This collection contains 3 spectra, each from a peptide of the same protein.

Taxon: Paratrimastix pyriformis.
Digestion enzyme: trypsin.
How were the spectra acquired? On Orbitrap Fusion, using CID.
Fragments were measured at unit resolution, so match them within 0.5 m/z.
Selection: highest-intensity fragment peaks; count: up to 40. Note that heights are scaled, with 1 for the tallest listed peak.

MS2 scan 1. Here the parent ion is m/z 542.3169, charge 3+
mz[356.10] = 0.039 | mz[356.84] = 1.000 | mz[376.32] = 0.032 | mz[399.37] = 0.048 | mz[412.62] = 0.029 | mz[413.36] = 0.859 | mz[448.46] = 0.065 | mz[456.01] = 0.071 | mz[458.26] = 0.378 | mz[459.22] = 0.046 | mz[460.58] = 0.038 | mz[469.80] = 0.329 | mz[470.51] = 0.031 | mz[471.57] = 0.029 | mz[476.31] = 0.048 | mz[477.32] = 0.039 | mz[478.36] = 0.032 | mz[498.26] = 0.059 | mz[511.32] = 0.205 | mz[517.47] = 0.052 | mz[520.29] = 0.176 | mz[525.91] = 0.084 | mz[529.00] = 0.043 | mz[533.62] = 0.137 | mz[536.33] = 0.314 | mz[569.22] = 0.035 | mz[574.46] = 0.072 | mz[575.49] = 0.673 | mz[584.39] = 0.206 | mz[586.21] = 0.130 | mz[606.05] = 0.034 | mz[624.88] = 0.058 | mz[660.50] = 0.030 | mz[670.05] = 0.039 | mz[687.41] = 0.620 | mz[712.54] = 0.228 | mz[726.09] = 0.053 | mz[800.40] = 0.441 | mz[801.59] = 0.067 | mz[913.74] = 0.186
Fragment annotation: 356.84 is b(4)^2+ | 413.36 is b(5)^2+ | 575.49 is b(3) or y(10)^2+ | 687.41 is y(6) | 800.40 is y(7) | 458.26 is y(4) | 469.80 is b(6)^2+ | 536.33 is precursor-H2O^3+ | 712.54 is b(4) | 584.39 is b(8)^2+ | 511.32 is b(7)-H2O^2+ | 913.74 is y(8) | 520.29 is b(7)^2+ | 586.21 is y(5) | 525.91 is y(9)^2+ | 801.59 is y(7) isotope | 624.88 is y(11)^2+ | 726.09 is b(11)^2+ | 476.31 is b(2) | 459.22 is y(4) isotope
Proposed peptide: (tmt)-FVVHLLTQPGER
Estimated confidence: 0.99

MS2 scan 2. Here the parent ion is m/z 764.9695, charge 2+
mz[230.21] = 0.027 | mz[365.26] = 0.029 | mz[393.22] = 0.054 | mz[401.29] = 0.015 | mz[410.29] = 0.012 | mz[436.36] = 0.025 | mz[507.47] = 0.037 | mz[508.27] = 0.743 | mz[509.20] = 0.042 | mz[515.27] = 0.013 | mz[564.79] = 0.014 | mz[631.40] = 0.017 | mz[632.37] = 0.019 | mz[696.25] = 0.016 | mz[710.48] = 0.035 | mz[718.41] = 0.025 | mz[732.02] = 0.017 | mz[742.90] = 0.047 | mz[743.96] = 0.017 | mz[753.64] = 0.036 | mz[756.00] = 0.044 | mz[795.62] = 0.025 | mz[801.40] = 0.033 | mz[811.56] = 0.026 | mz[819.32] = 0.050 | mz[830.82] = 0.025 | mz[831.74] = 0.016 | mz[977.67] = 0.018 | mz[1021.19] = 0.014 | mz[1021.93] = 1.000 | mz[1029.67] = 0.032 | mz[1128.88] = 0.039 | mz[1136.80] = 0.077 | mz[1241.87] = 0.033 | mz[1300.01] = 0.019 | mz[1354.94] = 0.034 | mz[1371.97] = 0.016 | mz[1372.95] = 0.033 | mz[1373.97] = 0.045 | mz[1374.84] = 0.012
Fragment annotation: 1021.93 is y(9) | 508.27 is b(2) | 1136.80 is y(10) | 393.22 is b(1) | 819.32 is b(5) | 756.00 is precursor-H2O^2+ | 509.20 is b(2) isotope | 1128.88 is b(8) | 710.48 is y(6) | 1354.94 is b(10) | 801.40 is b(5)-H2O | 1241.87 is b(9) | 1029.67 is b(7) | 365.26 is a(1) | 811.56 is y(7) | 718.41 is b(4) | 401.29 is y(3)
Proposed peptide: (tmt)-YDPITPLVLLR
Estimated confidence: 0.99

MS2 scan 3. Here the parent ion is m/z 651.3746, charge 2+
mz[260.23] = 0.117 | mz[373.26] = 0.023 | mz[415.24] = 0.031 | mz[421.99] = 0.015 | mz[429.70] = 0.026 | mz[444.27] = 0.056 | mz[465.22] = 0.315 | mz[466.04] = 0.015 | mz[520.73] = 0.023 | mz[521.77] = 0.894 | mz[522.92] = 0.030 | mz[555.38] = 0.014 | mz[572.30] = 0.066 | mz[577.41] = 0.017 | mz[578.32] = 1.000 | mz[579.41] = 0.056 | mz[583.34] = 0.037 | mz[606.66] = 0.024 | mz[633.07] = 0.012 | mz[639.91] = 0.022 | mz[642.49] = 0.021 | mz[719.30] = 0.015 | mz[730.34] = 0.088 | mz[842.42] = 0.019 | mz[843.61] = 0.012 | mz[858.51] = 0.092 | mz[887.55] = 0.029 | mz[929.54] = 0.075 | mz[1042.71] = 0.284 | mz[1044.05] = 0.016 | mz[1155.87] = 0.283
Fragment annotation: 1042.71 is b(8) | 1155.87 is b(9) | 260.23 is y(2) | 858.51 is b(6) | 730.34 is b(5) | 929.54 is b(7) | 572.30 is y(5) | 444.27 is y(4) | 583.34 is b(4) | 415.24 is b(2) | 887.55 is y(8) | 373.26 is y(3) | 642.49 is precursor-H2O^2+
Proposed peptide: (tmt)-ANPAFQALLQ
Estimated confidence: 0.99

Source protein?
Uncharacterized protein (PAPYR_8357, A0ABQ8UE69).

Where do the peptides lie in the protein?
FVVHLLTQPGER (600-611), YDPITPLVLLR (801-811), ANPAFQALLQ (991-1000).

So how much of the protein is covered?
3% (33 of 1000 residues).